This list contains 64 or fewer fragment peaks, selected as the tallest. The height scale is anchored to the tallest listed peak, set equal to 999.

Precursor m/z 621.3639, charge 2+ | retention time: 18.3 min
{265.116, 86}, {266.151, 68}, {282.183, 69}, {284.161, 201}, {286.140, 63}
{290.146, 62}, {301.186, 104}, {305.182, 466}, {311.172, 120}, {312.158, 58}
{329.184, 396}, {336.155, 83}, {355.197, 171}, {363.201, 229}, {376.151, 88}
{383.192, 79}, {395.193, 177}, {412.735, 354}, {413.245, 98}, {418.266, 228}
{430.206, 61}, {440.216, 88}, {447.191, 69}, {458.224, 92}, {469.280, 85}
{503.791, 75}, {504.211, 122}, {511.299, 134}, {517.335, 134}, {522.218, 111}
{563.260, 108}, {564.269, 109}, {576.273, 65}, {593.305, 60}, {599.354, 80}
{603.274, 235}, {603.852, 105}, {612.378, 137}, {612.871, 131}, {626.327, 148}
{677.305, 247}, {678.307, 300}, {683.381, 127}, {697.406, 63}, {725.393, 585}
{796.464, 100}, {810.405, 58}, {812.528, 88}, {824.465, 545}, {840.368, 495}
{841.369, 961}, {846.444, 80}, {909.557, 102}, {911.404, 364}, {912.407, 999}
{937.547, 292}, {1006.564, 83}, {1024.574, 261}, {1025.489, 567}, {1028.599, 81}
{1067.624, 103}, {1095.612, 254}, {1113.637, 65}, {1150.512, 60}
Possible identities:
#1 GRDTPVVVLSAK - secure, 99%
Molecular formula: C54H96N16O17
Bond coverage: 8 of 11
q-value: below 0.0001
From protein: DNA-binding response regulator (MXAN_1349, Q1DCL7)
Protein's organism: Myxococcus xanthus
Precursor neutral mass: 1240.713 Da
Residues the ladder does not order: G1-R2, D3-T4, P5-V6
Fragment annotation:
b7	725.393
b8	824.465
y3	305.182
b8++	412.735
b9	937.547
b10	1024.574
b11	1095.612
b7++	363.201
y4	418.266
b6	626.327
y5	517.335
a11	1067.624
a9	909.557
a8	796.464
y8	812.528
b9++	469.280
b10-H2O	1006.564
y10	1028.599
b10-H2O++	503.791
b4	430.206
Probable second peptide in the scan: TNLAYNC(cam)LDR [z=2] - y2 290.146, b3 329.184, y4 563.260, y5 677.305, y6 840.368, y7 911.404

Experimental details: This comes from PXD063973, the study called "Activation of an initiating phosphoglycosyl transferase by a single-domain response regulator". Organism(s): Myxococcus xanthus DK 1622. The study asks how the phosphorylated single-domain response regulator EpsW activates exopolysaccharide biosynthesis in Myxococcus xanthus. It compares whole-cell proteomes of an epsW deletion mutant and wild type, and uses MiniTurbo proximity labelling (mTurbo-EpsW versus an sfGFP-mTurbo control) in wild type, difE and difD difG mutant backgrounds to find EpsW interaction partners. Protease: trypsin. Instrument used: Orbitrap Exploris 480. Fragmentation used: HCD.